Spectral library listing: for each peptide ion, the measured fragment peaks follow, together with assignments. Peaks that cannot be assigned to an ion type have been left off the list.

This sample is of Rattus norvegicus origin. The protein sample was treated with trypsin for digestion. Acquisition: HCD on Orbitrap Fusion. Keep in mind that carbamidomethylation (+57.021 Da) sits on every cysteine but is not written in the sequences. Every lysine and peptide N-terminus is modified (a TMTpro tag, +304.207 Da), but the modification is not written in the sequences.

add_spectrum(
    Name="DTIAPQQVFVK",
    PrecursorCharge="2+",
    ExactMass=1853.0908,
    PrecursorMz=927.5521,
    mz=[120.08, 198.12, 226.12, 257.12, 305.21, 354.18, 420.24, 425.21, 451.32, 453.25, 493.29, 503.28, 521.29, 550.39, 600.31, 606.38, 616.36, 634.37, 677.42, 687.40, 697.46, 699.38, 705.41, 796.53, 907.56, 924.58, 930.52, 1058.58, 1059.58, 1149.70, 1157.65],
    rel=[52, 32, 292, 43, 220, 391, 812, 38, 941, 149, 140, 112, 753, 332, 74, 362, 159, 800, 91, 47, 396, 40, 999, 119, 33, 39, 46, 71, 94, 136, 46],
    label=["immonium F", "internal PQ-CO", "internal PQ", "internal QQ", "intact tag", "internal PQQ", "b1", "internal APQQ", "y1", "internal PQQV", "a2", "b2-H2O", "b2", "y2", "internal PQQVF", "a3", "b3-H2O", "b3", "a4", "b4-H2O", "y3", "internal PQQVFV", "b4", "y4", "y5-NH3", "y5", "b6", "b7", "b7 isotope", "y7", "b8"]
)
Conf.: 99%

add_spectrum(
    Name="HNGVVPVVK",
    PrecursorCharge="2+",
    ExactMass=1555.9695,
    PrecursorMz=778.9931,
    mz=[169.13, 197.13, 271.14, 296.20, 305.21, 356.71, 370.21, 414.28, 442.27, 451.32, 528.32, 550.39, 556.32, 585.34, 613.34, 649.46, 684.41, 695.38, 712.41, 746.51, 783.48, 794.45, 811.48, 845.58, 1001.67, 1007.59, 1106.66],
    rel=[74, 73, 67, 58, 237, 38, 41, 267, 436, 753, 62, 331, 247, 34, 324, 34, 539, 63, 864, 999, 118, 55, 558, 125, 41, 65, 31],
    label=["internal VP-CO", "internal VP", "internal NGV", "internal VVP", "intact tag", "b4++", "internal NGVV", "a1", "b1", "y1", "a2", "y2", "b2", "a3", "b3", "y3", "a4", "b4-NH3", "b4", "y4", "a5", "b5-NH3", "b5", "y5", "y7", "b7", "b8"]
)
Conf.: 99%

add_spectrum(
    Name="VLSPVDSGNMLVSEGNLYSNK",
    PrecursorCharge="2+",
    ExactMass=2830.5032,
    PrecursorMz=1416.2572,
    mz=[305.21, 312.16, 374.13, 376.29, 404.28, 451.32, 489.37, 517.37, 565.36, 576.40, 586.39, 604.40, 652.40, 772.52, 800.52, 815.46, 915.55, 916.55, 928.54, 1099.61, 1155.63, 1173.64, 1228.65, 1315.67, 1400.75],
    rel=[367, 57, 31, 488, 999, 212, 40, 476, 135, 74, 82, 377, 313, 39, 85, 135, 110, 111, 58, 65, 34, 68, 36, 65, 51],
    label=["intact tag", "internal PVD", "internal DSGN", "a1", "b1", "y1", "a2", "b2", "y2", "a3", "b3-H2O", "b3", "y3", "a5", "b5", "y4", "b6", "b6 isotope", "y5", "y7", "b9-H2O", "b9", "y8", "y9", "b11-NH3"]
)
Conf.: 99%